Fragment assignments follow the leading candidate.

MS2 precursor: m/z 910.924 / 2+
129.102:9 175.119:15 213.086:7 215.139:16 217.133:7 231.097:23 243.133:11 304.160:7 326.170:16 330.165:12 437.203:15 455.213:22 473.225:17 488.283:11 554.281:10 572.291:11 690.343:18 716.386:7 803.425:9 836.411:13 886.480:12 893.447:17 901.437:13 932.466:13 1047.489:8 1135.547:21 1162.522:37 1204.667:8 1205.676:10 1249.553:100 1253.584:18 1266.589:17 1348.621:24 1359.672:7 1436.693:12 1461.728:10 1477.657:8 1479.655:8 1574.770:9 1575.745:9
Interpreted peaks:
175.12 → y1 +R
304.16 → y2 +E
488.28 → y4 +AI
690.34 → y6 +SD
803.43 → y7 +I
932.47 → y8 +E
1047.49 → y9 +D
1162.52 → y10 +N(deam)
1249.55 → y11 +S
1348.62 → y12 +V
1477.66 → y13 +E
243.13 → b2 +EL
473.23 → b4 +TE
572.29 → b5 +V
326.17 → b3-H2O
455.21 → b4-H2O
554.28 → b5-H2O
215.14 → a2
213.09 → int TE-H2O
231.10 → int TE
330.17 → int TEV
Candidate: ELTEVSN(deam)DEISDAIER (confidence 99%)
Molecular formula: C74H121N19O34 | Calculated monoisotopic mass: 1819.8323 Da | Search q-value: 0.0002 | Observed mass: 1819.833 Da | Residues the ladder does not order: E1-L2, S11-D12, A13-I14

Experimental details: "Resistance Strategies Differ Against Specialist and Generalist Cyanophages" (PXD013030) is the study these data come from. Sample conditions: organism: Synechococcus; treatment: cyanophage infection. Protein cleavage by trypsin. Setup: Q Exactive, HCD.